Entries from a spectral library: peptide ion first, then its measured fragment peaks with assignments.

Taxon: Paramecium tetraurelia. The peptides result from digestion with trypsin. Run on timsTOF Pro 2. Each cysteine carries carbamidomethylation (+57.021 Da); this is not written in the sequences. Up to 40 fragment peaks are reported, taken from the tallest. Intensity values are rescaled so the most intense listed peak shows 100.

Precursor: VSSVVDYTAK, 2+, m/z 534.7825
{696.353, 100.0} y6
{159.112, 80.3} a2
{882.448, 78.2} y8
{969.481, 67.5} y9
{187.107, 50.2} b2
{597.285, 45.6} y5
{256.128, 37.4} b3-H2O
{795.417, 25.5} y7
{482.259, 24.1} y4
{319.196, 22.8} y3
{136.075, 19.4} imm Y
{141.102, 17.7}
{169.096, 16.7} b2-H2O
{129.102, 16.3} y1-H2O
{86.097, 15.8}
{238.118, 13.4}
{147.112, 13.0} y1
{120.081, 11.7}
{218.149, 10.8} y2
{506.212, 8.8}
{165.102, 7.8}
{274.138, 7.2} b3
{710.367, 5.9}
{97.474, 4.2}
{219.115, 4.0}
{355.194, 3.7} b4-H2O
{239.093, 3.6}
{84.081, 3.5} imm K-NH3
{642.314, 3.3}
{951.479, 3.2} y9-H2O
{380.146, 3.2} DYT internal
{615.338, 3.1}
{313.184, 3.1}
{247.109, 3.0}
{327.203, 2.9}
{84.045, 2.8}
{130.085, 2.7} y1-NH3
{225.042, 2.7}
{414.711, 2.6}
{401.197, 2.5}
Probability correct: 99%

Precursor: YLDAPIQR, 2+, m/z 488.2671
{136.075, 100.0} imm Y
{699.375, 85.4} y6
{86.097, 61.6} imm L/I
{249.159, 60.4} a2
{584.353, 39.6} y5
{513.312, 27.9} y4
{70.066, 13.5} imm P
{72.081, 13.3}
{812.460, 10.1} y7
{328.957, 8.7}
{175.119, 7.2} y1
{129.102, 6.9}
{84.045, 6.1} imm Q-NH3
{392.185, 6.0} b3
{776.563, 5.9}
{475.249, 5.5}
{84.081, 5.3}
{120.081, 5.2}
{147.112, 4.6}
{101.071, 4.4} imm Q
{102.055, 4.2}
{277.154, 4.1} b2
{130.085, 4.0}
{346.971, 3.8}
{143.117, 3.7}
{202.080, 3.7}
{287.232, 3.6}
{181.550, 3.5}
{174.054, 3.3}
{174.415, 3.3}
{168.312, 3.3}
{74.061, 2.9}
Probability correct: 99%

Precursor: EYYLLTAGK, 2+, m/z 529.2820
{120.081, 100.0}
{136.076, 97.1} imm Y
{86.097, 83.1} imm L/I
{489.303, 59.3} y5
{521.257, 56.2}
{332.885, 49.9}
{634.341, 47.9}
{376.220, 44.7} y4
{265.119, 40.8} a2
{252.919, 37.1}
{602.384, 32.5} y6
{350.895, 30.7}
{765.447, 30.1} y7
{249.124, 28.4}
{781.409, 25.5}
{247.108, 23.9}
{275.172, 22.7} y3
{231.113, 20.9}
{204.135, 20.2} y2
{270.930, 16.3}
{438.167, 15.5} b3-H2O
{129.102, 14.8} y1-H2O
{147.113, 14.7} y1
{434.226, 14.3}
{233.165, 13.6}
{185.165, 12.8}
{101.071, 12.2}
{213.160, 12.1}
{84.081, 10.3} imm K-NH3
{813.423, 7.3}
{406.174, 7.3}
{726.397, 6.5}
{293.113, 6.5} b2
{249.160, 6.3}
{277.118, 6.1}
{175.119, 6.1}
{619.314, 6.0}
{102.055, 5.9} a1
{84.045, 5.8} imm E-H2O
{244.092, 5.2}
Probability correct: 99%